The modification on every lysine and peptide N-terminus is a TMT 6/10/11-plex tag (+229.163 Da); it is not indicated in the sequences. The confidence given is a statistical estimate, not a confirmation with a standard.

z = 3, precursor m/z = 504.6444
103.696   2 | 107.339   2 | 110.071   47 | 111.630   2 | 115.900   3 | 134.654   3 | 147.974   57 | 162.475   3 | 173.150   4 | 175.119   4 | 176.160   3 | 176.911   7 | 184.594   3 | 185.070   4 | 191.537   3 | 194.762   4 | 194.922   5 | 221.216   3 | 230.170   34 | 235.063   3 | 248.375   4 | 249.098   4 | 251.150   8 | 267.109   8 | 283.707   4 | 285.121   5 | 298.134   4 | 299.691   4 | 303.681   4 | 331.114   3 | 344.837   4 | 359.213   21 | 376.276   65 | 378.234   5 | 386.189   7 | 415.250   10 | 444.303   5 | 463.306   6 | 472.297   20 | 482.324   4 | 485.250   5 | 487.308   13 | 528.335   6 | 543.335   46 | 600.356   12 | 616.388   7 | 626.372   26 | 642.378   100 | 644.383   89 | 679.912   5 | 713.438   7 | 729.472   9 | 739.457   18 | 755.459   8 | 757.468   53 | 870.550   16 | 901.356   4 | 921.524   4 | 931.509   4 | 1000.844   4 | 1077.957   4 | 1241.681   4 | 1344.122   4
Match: EIATLIHEK
Confidence: confident, 99%
Modified residues: only the fixed ones
Chemical formula: C63[13C]8H120N14[15N]2O19
Calculated mass: 1510.9125 Da
Precursor mass error: -0.7 ppm
Share of listed intensity explained: 72%
Backbone bonds with an ion: 7 of 8
Protein: DnaJ homolog subfamily C member 10 (DNAJC10, A0A8C0TIY9)
Location: 771-779
What each peak is: immonium H at 110.07 | intact tag at 230.17 | internal-HE-H2O at 249.10 | internal-IH at 251.15 | internal-HE at 267.11 | b1 at 359.21 | y1 at 376.28 | y4 2+ at 378.23 | a2 at 444.30 | b2 at 472.30 | y2-H2O at 487.31 | b3 at 543.34 | a4 at 616.39 | b4-H2O at 626.37 | y3 at 642.38 | b4 at 644.38 | a5 at 729.47 | b5-H2O at 739.46 | y4 at 755.46 | b5 at 757.47 | b6 at 870.55

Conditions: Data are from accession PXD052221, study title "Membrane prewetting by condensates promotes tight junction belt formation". This sample is of Canis lupus familiaris origin. The sample: strain: MDCK-II. Enzyme used for proteolysis: trypsin. The data come from Orbitrap Fusion Lumos.